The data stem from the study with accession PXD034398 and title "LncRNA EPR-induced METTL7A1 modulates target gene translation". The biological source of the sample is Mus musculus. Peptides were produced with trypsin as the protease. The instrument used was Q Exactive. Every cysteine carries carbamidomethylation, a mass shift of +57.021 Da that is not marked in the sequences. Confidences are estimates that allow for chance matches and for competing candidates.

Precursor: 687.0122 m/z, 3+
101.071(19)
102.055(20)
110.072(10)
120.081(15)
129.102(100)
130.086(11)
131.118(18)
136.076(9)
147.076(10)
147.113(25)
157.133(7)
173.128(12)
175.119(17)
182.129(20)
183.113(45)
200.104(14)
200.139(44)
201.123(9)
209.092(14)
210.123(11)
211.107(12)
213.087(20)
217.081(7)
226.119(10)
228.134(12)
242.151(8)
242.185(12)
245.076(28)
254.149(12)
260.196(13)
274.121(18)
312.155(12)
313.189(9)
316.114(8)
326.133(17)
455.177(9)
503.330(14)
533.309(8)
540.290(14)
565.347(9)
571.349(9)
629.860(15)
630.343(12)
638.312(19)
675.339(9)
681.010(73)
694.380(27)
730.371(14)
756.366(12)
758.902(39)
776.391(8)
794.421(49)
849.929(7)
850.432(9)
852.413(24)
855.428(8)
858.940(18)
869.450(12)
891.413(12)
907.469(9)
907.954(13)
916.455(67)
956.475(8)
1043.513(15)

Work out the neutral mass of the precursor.
2058.015 Da, which is the difference m/z − 1.00728 multiplied by 3.

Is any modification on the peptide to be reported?
No, none.

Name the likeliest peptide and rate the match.
1. QVDEAEEEIERLDSLRK (prob. 0.99)

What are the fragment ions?
a1 at 101.071, immonium E at 102.055, y1-18 at 129.102, y1-17 at 130.086, y1 at 147.113, internal SL-28 at 173.128, internal SL-18 at 183.113, a2 at 200.139, internal SL at 201.123, b2-18 at 210.123, b2-17 at 211.107, internal DE-28 at 217.081, b2 at 228.134, internal DE at 245.076, internal DEA at 316.114, b3-17 at 326.133, b4-17 at 455.177, y4 at 503.330, y10^2 at 629.860, parent-18^3 at 681.010, y11^2 at 694.380, y12^2 at 758.902, y13^2 at 794.421, y14-18^2 at 849.929, y14-17^2 at 850.432, y14^2 at 858.940, y15^2 at 916.455